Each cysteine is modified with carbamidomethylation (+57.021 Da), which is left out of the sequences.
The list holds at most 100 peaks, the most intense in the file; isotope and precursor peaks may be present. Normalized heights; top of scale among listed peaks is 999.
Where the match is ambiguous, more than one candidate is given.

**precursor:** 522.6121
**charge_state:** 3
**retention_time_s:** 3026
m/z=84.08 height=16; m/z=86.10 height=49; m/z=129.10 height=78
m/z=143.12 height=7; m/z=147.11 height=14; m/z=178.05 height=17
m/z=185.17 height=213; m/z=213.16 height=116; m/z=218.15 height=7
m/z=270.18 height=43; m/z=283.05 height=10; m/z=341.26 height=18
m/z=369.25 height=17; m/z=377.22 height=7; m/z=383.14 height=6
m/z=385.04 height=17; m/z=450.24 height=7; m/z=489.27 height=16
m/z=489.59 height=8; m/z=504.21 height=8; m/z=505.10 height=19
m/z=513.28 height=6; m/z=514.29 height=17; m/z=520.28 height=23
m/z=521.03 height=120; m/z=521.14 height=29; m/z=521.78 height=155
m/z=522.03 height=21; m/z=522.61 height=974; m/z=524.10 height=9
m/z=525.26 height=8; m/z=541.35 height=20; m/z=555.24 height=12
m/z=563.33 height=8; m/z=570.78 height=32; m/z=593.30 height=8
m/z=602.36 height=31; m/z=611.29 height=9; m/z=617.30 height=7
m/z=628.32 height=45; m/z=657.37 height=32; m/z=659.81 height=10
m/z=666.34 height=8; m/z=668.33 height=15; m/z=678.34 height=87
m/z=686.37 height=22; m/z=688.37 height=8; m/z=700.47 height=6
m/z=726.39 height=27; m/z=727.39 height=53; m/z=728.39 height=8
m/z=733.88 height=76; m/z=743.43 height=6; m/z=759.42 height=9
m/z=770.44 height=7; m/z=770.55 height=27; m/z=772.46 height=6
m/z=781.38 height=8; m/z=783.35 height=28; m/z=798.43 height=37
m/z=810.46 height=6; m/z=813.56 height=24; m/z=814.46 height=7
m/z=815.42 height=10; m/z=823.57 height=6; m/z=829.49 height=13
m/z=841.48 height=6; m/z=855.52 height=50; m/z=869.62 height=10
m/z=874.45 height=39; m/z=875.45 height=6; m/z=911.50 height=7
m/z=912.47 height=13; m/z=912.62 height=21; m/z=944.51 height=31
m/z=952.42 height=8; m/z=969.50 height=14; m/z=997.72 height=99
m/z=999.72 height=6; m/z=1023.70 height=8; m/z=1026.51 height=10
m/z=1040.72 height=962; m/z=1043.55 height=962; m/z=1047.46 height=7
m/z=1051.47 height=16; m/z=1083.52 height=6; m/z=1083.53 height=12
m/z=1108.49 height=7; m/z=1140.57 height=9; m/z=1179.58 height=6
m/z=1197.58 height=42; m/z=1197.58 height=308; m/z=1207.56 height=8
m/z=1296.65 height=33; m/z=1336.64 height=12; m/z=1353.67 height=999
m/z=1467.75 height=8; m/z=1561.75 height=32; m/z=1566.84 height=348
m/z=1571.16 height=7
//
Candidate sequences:
- VIGVGGGGGNAVNHMVK 0.99
Modifications: none | Elemental formula: C66H112N22O20S | Calculated monoisotopic mass: 1564.8144 Da | Error: +0.0 ppm | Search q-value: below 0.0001 | Observed mass: 1564.814 Da
Annotated peaks: 84.08 imm. K-17, 86.10 imm. L/I, 129.10 y1-18, 147.11 y1, 185.17 a2, 213.16 b2, 270.18 b3, 341.26 a4, 369.25 b4, 377.22 y3, 489.59 y16(3+), 514.29 y4, 522.61 precursor(3+), 570.78 y12(2+), 611.29 y5-17, 628.32 y5, 727.39 y6, 728.39 y6 M+1, 733.88 y16(2+), 798.43 y7, 912.47 y8, 969.50 y9, 1026.51 y10, 1083.53 y11, 1140.57 y12, 1197.58 y13, 1296.65 y14, 1336.64 y15-17, 1353.67 y15
Likely also present: AVDAM(ox)IPVGR/2 at m/z 522.78, with 504.21 b5, 541.35 y5, 617.30 b6, 759.42 y7, 874.45 y8

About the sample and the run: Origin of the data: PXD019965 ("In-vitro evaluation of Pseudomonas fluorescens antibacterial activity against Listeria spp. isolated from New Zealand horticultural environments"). The sample derives from Pseudomonas fluorescens. Sample details: material: cells; medium: BHI broth; time: 24 h growth; extract: whole-cell lysate, tryptic digest. The proteins underwent trypsin digestion. The instrument used was TripleTOF 6600.